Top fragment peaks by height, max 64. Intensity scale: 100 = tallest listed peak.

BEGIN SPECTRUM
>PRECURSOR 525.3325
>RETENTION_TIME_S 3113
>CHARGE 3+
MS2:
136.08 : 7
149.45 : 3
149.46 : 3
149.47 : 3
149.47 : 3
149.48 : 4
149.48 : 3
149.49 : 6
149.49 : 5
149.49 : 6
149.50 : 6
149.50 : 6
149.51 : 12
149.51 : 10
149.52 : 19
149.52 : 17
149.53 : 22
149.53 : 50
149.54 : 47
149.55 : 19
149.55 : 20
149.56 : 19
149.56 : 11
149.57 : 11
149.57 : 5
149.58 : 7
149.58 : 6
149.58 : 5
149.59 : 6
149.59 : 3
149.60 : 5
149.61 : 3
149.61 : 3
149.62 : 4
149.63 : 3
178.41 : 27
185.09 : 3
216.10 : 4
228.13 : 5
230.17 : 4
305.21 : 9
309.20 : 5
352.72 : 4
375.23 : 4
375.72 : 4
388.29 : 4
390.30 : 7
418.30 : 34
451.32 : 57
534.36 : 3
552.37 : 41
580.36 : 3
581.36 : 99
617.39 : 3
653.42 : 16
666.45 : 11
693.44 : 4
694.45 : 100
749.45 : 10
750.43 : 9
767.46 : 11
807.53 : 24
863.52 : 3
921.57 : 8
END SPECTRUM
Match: [TMTpro]-LYLLNTTK[TMTpro]
ID confidence: very strong
Next best: none close
Theoretical neutral mass: 1572.9736 Da | Precursor error: +1.3 ppm | Cleavages seen: 7 of 7 | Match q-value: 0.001 | From protein: DNA mismatch repair protein Mlh1 (MLH1, P40692) | Residues: 547-554 | Taxon: Homo sapiens | Measured neutral mass: 1572.976 Da | Stretches of unproven order: none
Matched peaks:
136.08  imm. Y
216.10  NT internal
228.13  LN internal
305.21  intact tag
375.23  y4-18(2+)
375.72  y4-17(2+)
390.30  a1
418.30  b1
451.32  y1
534.36  y2-18
552.37  y2
581.36  b2
653.42  y3
666.45  a3
694.45  b3
749.45  y4-18
750.43  y4-17
767.46  y4
807.53  b4
863.52  y5-17
921.57  b5

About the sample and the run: Sample organism: Homo sapiens. Enzyme used for proteolysis: trypsin. Instrument used: Orbitrap Fusion Lumos. Fragmentation used: HCD.